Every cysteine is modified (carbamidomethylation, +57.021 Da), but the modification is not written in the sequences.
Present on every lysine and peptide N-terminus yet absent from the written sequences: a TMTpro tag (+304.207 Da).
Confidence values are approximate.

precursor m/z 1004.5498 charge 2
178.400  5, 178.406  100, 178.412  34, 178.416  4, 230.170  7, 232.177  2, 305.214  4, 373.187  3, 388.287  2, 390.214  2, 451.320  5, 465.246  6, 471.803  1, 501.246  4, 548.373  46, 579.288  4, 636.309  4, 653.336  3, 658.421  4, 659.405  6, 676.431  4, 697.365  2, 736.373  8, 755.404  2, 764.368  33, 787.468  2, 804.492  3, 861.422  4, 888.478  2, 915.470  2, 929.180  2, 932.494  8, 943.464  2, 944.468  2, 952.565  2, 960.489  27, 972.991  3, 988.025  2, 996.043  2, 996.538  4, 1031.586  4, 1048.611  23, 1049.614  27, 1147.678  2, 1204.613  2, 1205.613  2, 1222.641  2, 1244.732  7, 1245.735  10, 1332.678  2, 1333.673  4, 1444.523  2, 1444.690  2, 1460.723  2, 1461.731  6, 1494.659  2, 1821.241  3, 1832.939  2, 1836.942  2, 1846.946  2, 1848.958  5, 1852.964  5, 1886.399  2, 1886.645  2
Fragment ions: 451.320 = y1 +K, 548.373 = y2 +P, 676.431 = y3 +Q, 804.492 = y4 +Q, 1048.611 = y6 +PF, 1147.678 = y7 +V, 1244.732 = y8 +P, 465.246 = b1 +C, 579.288 = b2 +N, 636.309 = b3 +G, 764.368 = b4 +Q, 861.422 = b5 +P, 960.489 = b6 +V, 1204.613 = b8 +PF, 1332.678 = b9 +Q, 1460.723 = b10 +Q, 658.421 = y3-H2O, 659.405 = y3-NH3, 787.468 = y4-NH3, 1031.586 = y6-NH3, 943.464 = b6-NH3, 736.373 = a4, 932.494 = a6, 996.043 = p-NH3 2+, 373.187 = int. PFQ, 501.246 = int. PFQQ, 697.365 = int. PVPFQQ, 305.214 = cleaved tag, 1049.614 = y6 isotope, 1205.613 = b8 isotope
Top hit: CNGQPVPFQQPK, 0.99
Mods: only the fixed ones | Formula: C77[13C]14H144N20[15N]4O24S | Monoisotopic mass: 2007.0857 Da | Precursor mass error: -0.3 ppm | Matched intensity: 52% | Bond coverage: 10 of 11 | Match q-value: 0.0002 | Protein match: Lymphoid-specific helicase (HELLS, Q9NRZ9) | Residues: 205-216 | Order not shown by the fragments: P7-F8

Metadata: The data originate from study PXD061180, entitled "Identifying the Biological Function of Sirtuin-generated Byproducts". Taxonomy: Homo sapiens. The sample: strain: HCT116; material: cell lysate; extract: soluble fraction after 48-58 °C heat gradient; multiplexed treatments: water control, O-acetyl-ADP-ribose, ADP-ribose, nicotinamide, NAD, AMP (1 mM each). The digestion used trypsin. Spectra were recorded on Orbitrap Fusion Lumos using HCD fragmentation.